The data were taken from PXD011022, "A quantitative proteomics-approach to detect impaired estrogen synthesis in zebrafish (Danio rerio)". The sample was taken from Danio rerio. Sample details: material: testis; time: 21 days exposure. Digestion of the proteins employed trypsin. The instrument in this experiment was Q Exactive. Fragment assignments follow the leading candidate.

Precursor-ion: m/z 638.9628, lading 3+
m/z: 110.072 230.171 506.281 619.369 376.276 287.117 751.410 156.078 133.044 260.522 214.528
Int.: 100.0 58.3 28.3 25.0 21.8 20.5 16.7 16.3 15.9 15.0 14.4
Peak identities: y2 287.117 | b2 506.281 | b3 619.369 | imm(H) 110.072 | imm(C(cam)) 133.044 | tag ion 230.171
Proposed peptide: [TMT6plex]-EFIMC[Carbamidomethyl]LQNHPEHM
Certainty: 90%
PTMs: a TMT 6/10/11-plex tag on the N-terminus and carbamidomethylation on C5
Formula: C80[13C]4H128N21[15N]O23S3
Calculated mass: 1913.8789 Da
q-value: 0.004
Source protein: Glycerol-3-phosphate dehydrogenase [NAD(+)] (gpd1b, Q7T1E0)
Organism: Danio rerio
Measured neutral mass: 1913.867 Da
Order taken from the database: E1-F2, M4-E11, H12-M13